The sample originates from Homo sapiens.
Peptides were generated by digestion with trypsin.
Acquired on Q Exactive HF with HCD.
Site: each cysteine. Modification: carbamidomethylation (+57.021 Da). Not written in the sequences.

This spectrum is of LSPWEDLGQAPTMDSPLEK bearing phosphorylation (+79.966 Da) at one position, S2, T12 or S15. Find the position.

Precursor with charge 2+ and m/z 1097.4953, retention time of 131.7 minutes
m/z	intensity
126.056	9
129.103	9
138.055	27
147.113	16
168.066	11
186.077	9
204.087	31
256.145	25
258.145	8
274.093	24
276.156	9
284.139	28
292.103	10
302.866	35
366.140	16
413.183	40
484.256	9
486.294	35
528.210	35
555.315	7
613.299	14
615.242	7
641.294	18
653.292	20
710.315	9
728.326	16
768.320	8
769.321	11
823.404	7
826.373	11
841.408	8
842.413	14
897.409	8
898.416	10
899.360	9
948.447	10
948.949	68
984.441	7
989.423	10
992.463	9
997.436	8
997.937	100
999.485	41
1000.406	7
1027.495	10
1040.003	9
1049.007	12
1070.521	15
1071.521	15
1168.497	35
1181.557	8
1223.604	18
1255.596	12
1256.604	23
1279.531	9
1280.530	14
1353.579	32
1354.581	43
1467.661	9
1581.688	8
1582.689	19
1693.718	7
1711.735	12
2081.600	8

So it is S15: LSPWEDLGQAPTMDS(+79.97)PLEK. The observation of y5 at 653.292, y6 at 768.320 and y7 at 899.360 is consistent with S15 and inconsistent with T12. It is S15, and not S2, that fits y5 at 653.292, y10 at 1168.497 and y12 at 1353.579.

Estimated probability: 99%
Fragment annotation:
129.10 y1-H2O
147.11 y1
258.15 y2-H2O
276.16 y2
413.18 internal PWE
484.26 b4
486.29 y4
528.21 internal PWED
555.32 y5-H3PO4
613.30 b5
641.29 internal PWEDL
653.29 y5
710.32 b6-H2O
728.33 b6
768.32 y6
823.40 b7-H2O
841.41 b7
899.36 y7
948.45 y17-H3PO4²⁺
997.44 y17²⁺
999.49 y9-H3PO4
1000.41 y8
1070.52 y10-H3PO4
1071.52 y10-H3PO4 M+1
1168.50 y10
1255.60 y12-H3PO4
1279.53 y11-NH3
1353.58 y12
1354.58 y12 M+1
1581.69 y14
1693.72 y15-NH3